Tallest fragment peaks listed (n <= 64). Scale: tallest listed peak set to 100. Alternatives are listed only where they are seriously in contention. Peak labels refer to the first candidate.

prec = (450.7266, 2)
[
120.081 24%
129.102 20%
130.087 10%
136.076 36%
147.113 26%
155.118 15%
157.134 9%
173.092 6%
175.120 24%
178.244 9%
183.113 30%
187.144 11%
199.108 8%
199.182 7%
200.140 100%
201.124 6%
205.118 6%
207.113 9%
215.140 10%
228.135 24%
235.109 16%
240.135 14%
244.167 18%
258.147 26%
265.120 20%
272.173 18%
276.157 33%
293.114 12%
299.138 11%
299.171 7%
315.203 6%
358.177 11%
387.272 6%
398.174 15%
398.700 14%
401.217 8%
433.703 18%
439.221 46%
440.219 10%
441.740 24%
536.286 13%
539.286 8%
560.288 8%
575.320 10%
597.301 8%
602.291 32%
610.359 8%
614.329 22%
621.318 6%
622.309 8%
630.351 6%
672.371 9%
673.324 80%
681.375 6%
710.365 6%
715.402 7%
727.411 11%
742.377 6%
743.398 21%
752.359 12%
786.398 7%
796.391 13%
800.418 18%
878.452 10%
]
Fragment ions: {"147.113": "y1", "276.157": "y2", "439.221": "y3", "602.291": "y4", "673.324": "y5", "786.398": "y6", "228.135": "b2", "299.171": "b3", "129.102": "y1-H2O", "130.087": "y1-NH3", "258.147": "y2-H2O", "200.140": "a2", "207.113": "internal AY-CO", "235.109": "internal AY", "265.120": "internal YE-CO", "293.114": "internal YE", "398.174": "internal AYY", "136.076": "imm Y"}
Candidate: NLAYYEK
Estimated confidence: 99%
Modified residues: none | Formula: C42H61N9O13 | Theoretical neutral mass: 899.4389 Da | Precursor error: -0.3 ppm | Intensity explained: 49% | Backbone bonds with an ion: 6 of 6 | Neutral mass: 899.439 Da | Residues whose order the peaks leave open: none

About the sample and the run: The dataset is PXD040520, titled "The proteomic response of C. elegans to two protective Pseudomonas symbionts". The specimen is from Caenorhabditis elegans. Recorded for this sample: material: whole body; genotype: wild type; treatment: Escherichia coli OP50 (control); time: 12 h post L4 (young adult); medium: peptone-free medium plates. Protease used: trypsin. The mass spectrometer used was Orbitrap Fusion Lumos, with HCD as the fragmentation method.